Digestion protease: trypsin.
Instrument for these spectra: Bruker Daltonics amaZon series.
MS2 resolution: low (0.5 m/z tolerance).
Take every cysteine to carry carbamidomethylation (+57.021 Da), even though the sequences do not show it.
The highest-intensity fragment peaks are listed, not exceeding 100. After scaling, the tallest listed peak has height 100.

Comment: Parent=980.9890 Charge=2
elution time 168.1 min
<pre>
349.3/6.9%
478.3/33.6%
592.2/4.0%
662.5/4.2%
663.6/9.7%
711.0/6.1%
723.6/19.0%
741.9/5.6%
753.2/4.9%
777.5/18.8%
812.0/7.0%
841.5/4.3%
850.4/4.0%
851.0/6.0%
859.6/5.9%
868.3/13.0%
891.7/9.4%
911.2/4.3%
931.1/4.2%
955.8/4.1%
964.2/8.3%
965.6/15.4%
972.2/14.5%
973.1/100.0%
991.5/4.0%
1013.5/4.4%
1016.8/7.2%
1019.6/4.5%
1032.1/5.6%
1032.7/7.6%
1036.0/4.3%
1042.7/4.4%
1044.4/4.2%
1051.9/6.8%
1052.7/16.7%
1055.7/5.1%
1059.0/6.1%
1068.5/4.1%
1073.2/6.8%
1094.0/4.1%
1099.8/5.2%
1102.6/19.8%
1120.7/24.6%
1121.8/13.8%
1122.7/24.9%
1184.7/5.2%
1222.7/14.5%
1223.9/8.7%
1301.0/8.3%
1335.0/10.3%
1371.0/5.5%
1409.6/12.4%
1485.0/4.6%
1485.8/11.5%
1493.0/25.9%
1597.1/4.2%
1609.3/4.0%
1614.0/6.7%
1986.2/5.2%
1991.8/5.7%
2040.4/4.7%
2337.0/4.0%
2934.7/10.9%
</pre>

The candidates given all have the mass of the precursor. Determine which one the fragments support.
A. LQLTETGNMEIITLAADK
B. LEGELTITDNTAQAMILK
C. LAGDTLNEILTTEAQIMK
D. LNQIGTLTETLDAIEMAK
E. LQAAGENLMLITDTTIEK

The answer is LNQIGTLTETLDAIEMAK, option D.

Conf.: almost certain, 99%
Ions assigned:
y3 349.3
y4 478.3
y6 662.5
y7 777.5
y9 991.5
y10 1120.7
y12 1335.0
y14 1493.0
b8 841.5
b11 1184.7
b13 1371.0
y10-18 1102.6
b7-17 723.6
precursor-18^2 972.2
y10 13C 1121.8